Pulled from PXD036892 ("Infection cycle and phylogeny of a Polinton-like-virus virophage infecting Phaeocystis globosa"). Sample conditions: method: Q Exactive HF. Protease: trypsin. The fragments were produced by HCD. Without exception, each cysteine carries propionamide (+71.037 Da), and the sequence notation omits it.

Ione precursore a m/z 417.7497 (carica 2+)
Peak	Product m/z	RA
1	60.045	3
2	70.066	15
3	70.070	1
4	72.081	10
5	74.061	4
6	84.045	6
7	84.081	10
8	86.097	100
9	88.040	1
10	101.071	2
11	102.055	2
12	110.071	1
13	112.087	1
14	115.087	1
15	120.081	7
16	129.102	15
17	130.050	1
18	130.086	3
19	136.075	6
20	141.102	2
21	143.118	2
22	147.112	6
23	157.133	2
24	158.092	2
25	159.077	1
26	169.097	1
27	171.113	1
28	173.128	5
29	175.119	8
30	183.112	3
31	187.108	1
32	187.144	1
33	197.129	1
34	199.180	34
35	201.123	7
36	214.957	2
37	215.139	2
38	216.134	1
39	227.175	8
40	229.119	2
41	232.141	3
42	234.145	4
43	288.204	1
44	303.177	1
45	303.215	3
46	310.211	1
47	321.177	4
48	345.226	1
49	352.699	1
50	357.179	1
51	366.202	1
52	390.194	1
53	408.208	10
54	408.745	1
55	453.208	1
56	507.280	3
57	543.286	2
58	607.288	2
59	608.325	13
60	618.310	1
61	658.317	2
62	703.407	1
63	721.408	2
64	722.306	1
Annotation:
- y1 +K, 147.11
- y2 +S, 234.15
- y3 +S, 321.18
- y4 +S, 408.21
- y5 +V, 507.28
- y6 +T, 608.33
- y7 +L, 721.41
- b2 +LL, 227.18
- y1-H2O, 129.10
- y1-NH3, 130.09
- y2-H2O, 216.13
- y4-H2O, 390.19
- y7-NH3(2+), 352.70
- b3-H2O, 310.21
- a2, 199.18
- precursor-H2O(2+), 408.75
- VS-H2O internal, 169.10
- TV-CO internal, 173.13
- TV-H2O internal, 183.11
- VS internal, 187.11
- LT-CO internal, 187.14
- LT-H2O internal, 197.13
- TV internal, 201.12
- LT internal, 215.14
- imm S, 60.05
- imm V, 72.08
- imm T, 74.06
- imm K-NH3, 84.08
- imm L/I, 86.10
Leading candidate: LLTVSSSK
Probability correct: 99%
Not ruled out: none
Mods: none
Calculated monoisotopic mass: 833.4858 Da
Matched intensity: 74%
Backbone bonds with an ion: 7 of 7
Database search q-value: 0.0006
Measured neutral mass: 833.485 Da